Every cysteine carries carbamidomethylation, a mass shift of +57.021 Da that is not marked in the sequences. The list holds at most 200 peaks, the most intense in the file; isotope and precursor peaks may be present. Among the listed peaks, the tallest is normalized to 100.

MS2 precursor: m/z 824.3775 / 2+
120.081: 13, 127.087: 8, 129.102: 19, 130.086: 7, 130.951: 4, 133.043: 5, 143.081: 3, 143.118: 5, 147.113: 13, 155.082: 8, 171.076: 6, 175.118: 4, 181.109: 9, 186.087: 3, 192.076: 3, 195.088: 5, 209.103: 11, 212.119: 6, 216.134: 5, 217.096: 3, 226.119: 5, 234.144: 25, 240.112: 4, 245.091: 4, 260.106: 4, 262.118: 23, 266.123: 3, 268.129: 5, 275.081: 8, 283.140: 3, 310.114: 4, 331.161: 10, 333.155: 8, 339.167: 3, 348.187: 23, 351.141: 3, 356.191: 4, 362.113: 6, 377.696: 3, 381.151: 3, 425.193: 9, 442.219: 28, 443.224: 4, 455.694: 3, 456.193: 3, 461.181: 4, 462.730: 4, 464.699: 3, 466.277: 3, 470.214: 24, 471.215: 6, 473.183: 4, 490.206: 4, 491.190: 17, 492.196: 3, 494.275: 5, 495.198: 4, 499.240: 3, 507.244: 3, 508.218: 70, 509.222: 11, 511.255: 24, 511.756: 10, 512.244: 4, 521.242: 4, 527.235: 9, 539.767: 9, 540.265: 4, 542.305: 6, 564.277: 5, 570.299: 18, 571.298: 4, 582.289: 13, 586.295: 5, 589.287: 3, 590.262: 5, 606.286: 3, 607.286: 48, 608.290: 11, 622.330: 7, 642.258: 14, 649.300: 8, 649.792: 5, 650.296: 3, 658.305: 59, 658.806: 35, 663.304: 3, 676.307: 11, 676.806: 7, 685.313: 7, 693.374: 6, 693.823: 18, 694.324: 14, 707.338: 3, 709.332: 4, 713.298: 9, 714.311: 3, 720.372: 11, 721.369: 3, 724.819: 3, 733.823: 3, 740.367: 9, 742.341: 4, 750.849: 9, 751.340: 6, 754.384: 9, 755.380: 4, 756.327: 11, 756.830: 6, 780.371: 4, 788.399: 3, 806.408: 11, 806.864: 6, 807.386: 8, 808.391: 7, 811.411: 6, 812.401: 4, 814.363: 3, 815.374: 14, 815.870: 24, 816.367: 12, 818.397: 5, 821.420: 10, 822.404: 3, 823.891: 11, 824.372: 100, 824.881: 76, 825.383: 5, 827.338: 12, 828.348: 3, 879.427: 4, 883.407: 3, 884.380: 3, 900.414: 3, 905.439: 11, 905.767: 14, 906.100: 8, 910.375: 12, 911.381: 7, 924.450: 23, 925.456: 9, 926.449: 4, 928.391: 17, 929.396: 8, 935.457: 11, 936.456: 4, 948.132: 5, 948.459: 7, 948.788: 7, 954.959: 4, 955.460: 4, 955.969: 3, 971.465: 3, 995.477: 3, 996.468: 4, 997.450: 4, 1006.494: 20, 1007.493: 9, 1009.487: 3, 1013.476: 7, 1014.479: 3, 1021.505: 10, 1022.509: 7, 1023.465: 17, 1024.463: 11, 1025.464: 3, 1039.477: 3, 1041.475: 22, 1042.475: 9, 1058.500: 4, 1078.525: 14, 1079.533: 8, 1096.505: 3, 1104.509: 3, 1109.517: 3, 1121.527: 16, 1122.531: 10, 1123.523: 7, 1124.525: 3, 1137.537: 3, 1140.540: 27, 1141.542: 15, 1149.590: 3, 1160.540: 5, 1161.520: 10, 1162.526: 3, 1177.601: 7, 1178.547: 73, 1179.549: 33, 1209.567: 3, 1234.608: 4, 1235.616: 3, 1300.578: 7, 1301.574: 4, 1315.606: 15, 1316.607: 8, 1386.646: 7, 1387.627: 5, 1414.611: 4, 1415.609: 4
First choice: FNAHGDANTIVCNSK
Estimated confidence: confident, 99%
Modifications: only the fixed ones
Theoretical neutral mass: 1646.7471 Da
Precursor error: -4.0 ppm
Cleavages seen: 14 of 14
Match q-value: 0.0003
Protein: Galectin-1 (LGALS1, P09382)
Position in protein: 50-64
Taxon: Homo sapiens
Observed mass: 1646.740 Da
Ion assignments: F immonium (120.081), y1-18 (129.102), y1-17 (130.086), C(cam) immonium (133.043), y1 (147.113), internal-AH-28 (181.109), internal-NA (186.087), internal-HG (195.088), internal-AH (209.103), y2-18 (216.134), y2 (234.144), b2-17 (245.091), internal-VC (260.106), b2 (262.118), internal-AHG (266.123), internal-CN (275.081), internal-HGD (310.114), y3-17 (331.161), b3 (333.155), y3 (348.187), internal-CNS (362.113), internal-AHGD (381.151), a4 (442.219), a4 iso1 (443.224), b9-18^2 (455.694), b9-18^2 iso1 (456.193), internal-VCNS (461.181), b9^2 (464.699), b4 (470.214), b4 iso1 (471.215), y4-18 (490.206), y4-17 (491.190), y4-17 iso1 (492.196), a5 (499.240), y4 (508.218), y4 iso1 (509.222), b10^2 (521.242), b5 (527.235), y5-17 (590.262), y5 (607.286), y5 iso1 (608.290), b6 (642.258), y12-18^2 (649.300), y12-17^2 (649.792), y12-17^2 iso1 (650.296), y12^2 (658.305), y12^2 iso1 (658.806), y13-17^2 (685.313), y13^2 (693.823), y13^2 iso1 (694.324), b7 (713.298), y6 (720.372), y14-17^2 (742.341), y14^2 (750.849), prec-18^2 (815.374), prec-17^2 (815.870), prec-17^2 iso1 (816.367), y7 (821.420), b8 (827.338), b8 iso1 (828.348), b9-18 (910.375), b9-18 iso1 (911.381), b9 (928.391), b9 iso1 (929.396), y8 (935.457), y8 iso1 (936.456), y9 (1006.494), y9 iso1 (1007.493), a10 (1013.476), a10 iso1 (1014.479), b10-18 (1023.465), b10-18 iso1 (1024.463), b10-18 iso2 (1025.464), b10 (1041.475), b10 iso1 (1042.475), y10-17 (1104.509), y10 (1121.527), y10 iso1 (1122.531), b11 (1140.540), b11 iso1 (1141.542), y11-18 (1160.540), y11-17 (1161.520), y11-17 iso1 (1162.526), y11 (1178.547), y11 iso1 (1179.549), b12 (1300.578), b12 iso1 (1301.574), y12 (1315.606), y12 iso1 (1316.607), y13 (1386.646), b13 (1414.611), b13 iso1 (1415.609)

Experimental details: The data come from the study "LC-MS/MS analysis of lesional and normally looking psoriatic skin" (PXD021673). The sample was prepared from Homo sapiens. Sample details: material: healthy skin; clinical group: healthy volunteer. The proteins had been digested by trypsin. The measurements used Q Exactive as the mass spectrometer and HCD for fragmentation.